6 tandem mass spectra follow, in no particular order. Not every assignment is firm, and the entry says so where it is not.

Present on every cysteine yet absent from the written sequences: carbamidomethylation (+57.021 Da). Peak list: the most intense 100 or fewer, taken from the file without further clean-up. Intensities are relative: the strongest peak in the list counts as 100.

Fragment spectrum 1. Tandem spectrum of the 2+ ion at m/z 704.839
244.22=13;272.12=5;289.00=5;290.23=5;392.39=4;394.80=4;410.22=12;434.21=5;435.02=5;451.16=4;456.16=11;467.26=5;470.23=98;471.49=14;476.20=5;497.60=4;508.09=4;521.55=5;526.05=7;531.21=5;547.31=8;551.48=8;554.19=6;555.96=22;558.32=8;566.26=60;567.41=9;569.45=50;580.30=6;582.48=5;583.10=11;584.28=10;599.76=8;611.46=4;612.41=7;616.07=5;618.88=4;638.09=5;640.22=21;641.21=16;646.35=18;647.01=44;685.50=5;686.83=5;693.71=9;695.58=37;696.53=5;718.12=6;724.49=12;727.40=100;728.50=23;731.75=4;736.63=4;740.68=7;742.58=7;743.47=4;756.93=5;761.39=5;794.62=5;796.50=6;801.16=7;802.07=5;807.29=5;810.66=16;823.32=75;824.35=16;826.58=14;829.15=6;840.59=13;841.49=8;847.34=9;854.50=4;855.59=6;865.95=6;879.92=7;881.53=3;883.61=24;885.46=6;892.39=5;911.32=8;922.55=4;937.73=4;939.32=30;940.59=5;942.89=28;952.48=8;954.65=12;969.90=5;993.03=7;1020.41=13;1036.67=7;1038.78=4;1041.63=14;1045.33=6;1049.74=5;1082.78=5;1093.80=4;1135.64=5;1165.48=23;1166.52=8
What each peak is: 244.22 is y2; 470.23 is y4; 551.48 is y5-H2O; 555.96 is y12-H3PO4(2+); 569.45 is y5; 583.10 is b6; 640.22 is y6; 695.58 is precursor-H2O(2+); 727.40 is y7; 728.50 is y7+i; 742.58 is b9-H3PO4; 743.47 is b9-H3PO4+i; 826.58 is y8; 840.59 is b9; 883.61 is y9; 939.32 is b10; 954.65 is y10; 1036.67 is b11; 1041.63 is y11; 1165.48 is b12; 1166.52 is b12+i
Candidate sequences:
- LSS[+79.9663]SAGVSAVPEPK, tentative, 50%
- LS[+79.9663]SSAGVSAVPEPK, tentative, 45%

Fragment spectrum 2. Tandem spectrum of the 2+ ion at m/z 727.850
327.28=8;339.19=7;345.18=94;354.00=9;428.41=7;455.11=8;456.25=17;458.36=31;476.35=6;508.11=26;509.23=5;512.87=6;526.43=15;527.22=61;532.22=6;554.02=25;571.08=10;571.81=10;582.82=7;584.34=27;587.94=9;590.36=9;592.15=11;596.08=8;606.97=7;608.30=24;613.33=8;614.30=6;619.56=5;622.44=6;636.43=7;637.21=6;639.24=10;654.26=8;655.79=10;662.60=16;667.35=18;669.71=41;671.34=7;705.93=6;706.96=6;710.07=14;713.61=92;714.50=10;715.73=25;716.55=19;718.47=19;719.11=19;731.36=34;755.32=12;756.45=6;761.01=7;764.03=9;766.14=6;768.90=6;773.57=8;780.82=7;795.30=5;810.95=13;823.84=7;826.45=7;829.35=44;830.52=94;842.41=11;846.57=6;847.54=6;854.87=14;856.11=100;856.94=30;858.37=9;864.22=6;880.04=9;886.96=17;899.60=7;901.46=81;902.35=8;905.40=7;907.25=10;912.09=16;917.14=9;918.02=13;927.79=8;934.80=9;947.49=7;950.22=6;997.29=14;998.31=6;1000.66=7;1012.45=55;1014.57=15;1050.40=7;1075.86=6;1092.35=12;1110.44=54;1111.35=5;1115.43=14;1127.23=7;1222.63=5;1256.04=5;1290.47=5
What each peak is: 345.18 is y3; 455.11 is b4; 456.25 is b5-H3PO4; 458.36 is y4; 527.22 is b6-H3PO4; 554.02 is b5; 584.34 is b7-H3PO4; 654.26 is a7; 719.11 is precursor-H2O(2+); 731.36 is b8-H3PO4; 755.32 is y7-H2O; 773.57 is y7; 829.35 is b8; 830.52 is y8; 901.46 is y9; 902.35 is y9+i; 997.29 is b10; 998.31 is b10+i; 1000.66 is y10; 1012.45 is b11-H3PO4; 1092.35 is b11-H2O; 1110.44 is b11; 1111.35 is b11+i; 1115.43 is y11; 1290.47 is b13-H2O
Candidate sequences:
- S[+79.9663]ATDVAGFPALPTK, good, 85%
- SAT[+79.9663]DVAGFPALPTK, speculative, 10%
PTMs: phosphorylation on S1
Intensity explained: 44%

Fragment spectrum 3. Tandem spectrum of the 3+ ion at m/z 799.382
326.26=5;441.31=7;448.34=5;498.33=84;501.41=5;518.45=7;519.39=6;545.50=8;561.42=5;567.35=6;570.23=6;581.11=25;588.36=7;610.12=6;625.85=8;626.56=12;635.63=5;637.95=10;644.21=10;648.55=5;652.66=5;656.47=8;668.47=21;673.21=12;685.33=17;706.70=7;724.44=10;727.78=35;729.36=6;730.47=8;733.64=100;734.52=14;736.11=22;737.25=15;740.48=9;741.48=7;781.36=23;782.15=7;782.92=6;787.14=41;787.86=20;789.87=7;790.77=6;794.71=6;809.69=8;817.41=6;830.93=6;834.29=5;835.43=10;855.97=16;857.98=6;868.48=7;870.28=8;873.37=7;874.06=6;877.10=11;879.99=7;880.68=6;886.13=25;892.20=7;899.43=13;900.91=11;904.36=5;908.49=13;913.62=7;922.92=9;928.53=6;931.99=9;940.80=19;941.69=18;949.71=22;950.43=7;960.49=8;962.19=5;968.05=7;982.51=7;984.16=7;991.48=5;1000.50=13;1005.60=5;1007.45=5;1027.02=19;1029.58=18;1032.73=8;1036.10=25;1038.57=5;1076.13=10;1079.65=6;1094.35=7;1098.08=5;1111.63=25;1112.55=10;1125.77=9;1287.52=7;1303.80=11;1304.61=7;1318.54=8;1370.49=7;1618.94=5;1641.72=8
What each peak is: 498.33 is y4; 501.41 is b6; 588.36 is b7; 626.56 is y5; 727.78 is y6; 733.64 is b16-H2O(2+); 835.43 is b18(2+); 870.28 is b9; 877.10 is b19-H2O(2+); 886.13 is b19(2+); 913.62 is y8; 984.16 is y19(2+); 1076.13 is y21(2+); 1111.63 is b23(2+) or y22(2+); 1125.77 is b12
Candidate sequences:
- SSAPSASTT[+79.9663]PSASSALDATQPIIR, tentative, 40%
- SSAPSAST[+79.9663]TPSASSALDATQPIIR, speculative, 25%
- SSAPSASTTPS[+79.9663]ASSALDATQPIIR, speculative, 10%
- S[+79.9663]SAPSASTTPSASSALDATQPIIR, speculative, 5%

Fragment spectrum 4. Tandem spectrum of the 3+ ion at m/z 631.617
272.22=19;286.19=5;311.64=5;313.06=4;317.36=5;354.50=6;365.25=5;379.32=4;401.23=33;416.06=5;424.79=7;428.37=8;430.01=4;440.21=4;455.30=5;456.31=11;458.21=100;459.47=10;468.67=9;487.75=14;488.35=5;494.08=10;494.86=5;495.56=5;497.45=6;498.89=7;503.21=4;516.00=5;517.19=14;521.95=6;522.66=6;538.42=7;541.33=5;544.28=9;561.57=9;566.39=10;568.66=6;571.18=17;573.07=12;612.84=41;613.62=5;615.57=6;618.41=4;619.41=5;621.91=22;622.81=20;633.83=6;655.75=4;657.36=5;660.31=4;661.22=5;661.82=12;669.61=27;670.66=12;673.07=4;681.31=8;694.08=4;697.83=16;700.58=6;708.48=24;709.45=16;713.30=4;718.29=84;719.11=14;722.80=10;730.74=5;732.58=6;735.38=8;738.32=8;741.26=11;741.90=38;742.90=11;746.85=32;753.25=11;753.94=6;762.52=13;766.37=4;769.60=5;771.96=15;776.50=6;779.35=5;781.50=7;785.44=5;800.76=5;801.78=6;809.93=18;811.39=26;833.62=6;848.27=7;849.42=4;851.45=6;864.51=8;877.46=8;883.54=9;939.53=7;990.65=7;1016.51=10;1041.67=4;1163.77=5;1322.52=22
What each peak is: 272.22 is y2; 286.19 is y5(2+); 401.23 is y3; 440.21 is y4-H2O; 456.31 is b5-H3PO4; 458.21 is y4; 494.08 is y10(2+); 517.19 is b12-H2O(2+); 571.18 is y5; 612.84 is b15-H3PO4(2+) or y14-H2O(2+); 621.91 is y14(2+); 669.61 is b16-H3PO4(2+); 681.31 is b8-H3PO4; 697.83 is b17-H3PO4(2+); 718.29 is b16(2+); 746.85 is b17(2+); 753.94 is y16(2+); 762.52 is b18-H3PO4(2+); 779.35 is b8; 1322.52 is b15
Candidate sequences:
- SELGS[+79.9663]PGAGASGAEALGEPR, good, 85%
- S[+79.9663]ELGSPGAGASGAEALGEPR, speculative, 10%
PTMs: phosphorylation on S5
Intensity explained: 43%

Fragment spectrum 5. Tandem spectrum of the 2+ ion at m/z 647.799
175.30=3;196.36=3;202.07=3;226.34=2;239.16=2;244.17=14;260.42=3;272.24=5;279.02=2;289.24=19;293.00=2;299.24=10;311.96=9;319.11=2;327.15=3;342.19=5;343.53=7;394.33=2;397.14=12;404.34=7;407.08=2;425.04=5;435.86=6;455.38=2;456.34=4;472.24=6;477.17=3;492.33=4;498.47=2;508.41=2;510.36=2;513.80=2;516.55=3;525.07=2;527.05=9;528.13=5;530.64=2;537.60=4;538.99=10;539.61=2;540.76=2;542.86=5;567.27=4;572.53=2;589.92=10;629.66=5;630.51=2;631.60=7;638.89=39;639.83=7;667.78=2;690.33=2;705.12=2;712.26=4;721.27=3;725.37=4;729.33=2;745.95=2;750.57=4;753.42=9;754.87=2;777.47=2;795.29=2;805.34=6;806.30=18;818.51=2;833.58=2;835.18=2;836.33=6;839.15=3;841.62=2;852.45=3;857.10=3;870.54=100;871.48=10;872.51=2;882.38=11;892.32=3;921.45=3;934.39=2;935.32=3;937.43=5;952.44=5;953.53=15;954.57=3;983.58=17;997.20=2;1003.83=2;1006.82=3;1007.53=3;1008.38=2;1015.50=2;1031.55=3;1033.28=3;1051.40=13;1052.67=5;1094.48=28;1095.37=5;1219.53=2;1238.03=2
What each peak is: 244.17 is y2; 311.96 is b3; 327.15 is b4-H3PO4; 397.14 is a4; 407.08 is b4-H2O; 472.24 is y4; 527.05 is y10-H2O(2+); 638.89 is precursor-H2O(2+); 725.37 is b8-H3PO4; 795.29 is a8; 805.34 is b8-H2O; 806.30 is b8-NH3; 852.45 is y8-H2O; 870.54 is y8; 871.48 is y8+i; 934.39 is b9-H2O; 952.44 is b9; 953.53 is b10-H3PO4; 954.57 is b10-H3PO4+i; 983.58 is y9; 1051.40 is b10
Candidate sequences:
- S[+79.9663]GSLPETAEVPK, tentative, 60%
- SGS[+79.9663]LPETAEVPK, tentative, 40%

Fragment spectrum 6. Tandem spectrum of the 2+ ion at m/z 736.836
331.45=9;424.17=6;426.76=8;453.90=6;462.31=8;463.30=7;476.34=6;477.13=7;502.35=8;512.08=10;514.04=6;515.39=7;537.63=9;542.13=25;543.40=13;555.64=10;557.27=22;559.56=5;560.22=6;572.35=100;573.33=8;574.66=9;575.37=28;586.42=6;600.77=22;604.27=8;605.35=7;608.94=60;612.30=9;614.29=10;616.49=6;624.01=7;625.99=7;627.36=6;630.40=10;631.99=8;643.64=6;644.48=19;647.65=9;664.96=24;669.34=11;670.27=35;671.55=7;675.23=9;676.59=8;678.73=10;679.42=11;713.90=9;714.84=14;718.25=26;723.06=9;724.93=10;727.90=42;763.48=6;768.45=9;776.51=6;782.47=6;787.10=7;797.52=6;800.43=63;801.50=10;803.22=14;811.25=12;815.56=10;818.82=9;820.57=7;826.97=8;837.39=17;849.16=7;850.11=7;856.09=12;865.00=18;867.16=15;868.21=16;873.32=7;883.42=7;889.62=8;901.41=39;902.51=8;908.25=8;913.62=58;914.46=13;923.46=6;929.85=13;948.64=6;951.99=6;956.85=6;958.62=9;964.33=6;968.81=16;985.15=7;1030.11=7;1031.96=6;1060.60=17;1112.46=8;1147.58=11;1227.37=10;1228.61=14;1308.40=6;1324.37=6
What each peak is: 462.31 is b5-H3PO4; 515.39 is y5; 542.13 is b5-H2O; 560.22 is b5; 572.35 is y6; 573.33 is y6+i; 575.37 is b6-H3PO4; 608.94 is y12-H3PO4(2+); 669.34 is y7-H2O; 727.90 is precursor-H2O(2+); 768.45 is b7-H2O; 782.47 is y8-H2O; 800.43 is y8; 801.50 is y8+i; 883.42 is b8-H2O; 901.41 is b8; 902.51 is b8+i; 913.62 is y9; 914.46 is y9+i; 1060.60 is y10; 1112.46 is b11; 1147.58 is y11; 1228.61 is b13-H3PO4
Candidate sequences:
- ASS[+79.9663]SFILDGPGDVK, tentative, 55%
- AS[+79.9663]SSFILDGPGDVK, speculative, 35%

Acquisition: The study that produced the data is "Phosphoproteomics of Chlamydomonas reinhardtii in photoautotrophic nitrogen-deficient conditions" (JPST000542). Digested with trypsin. Note that the instrument was LTQ Orbitrap. Expect fragment mass errors of up to 0.5 m/z.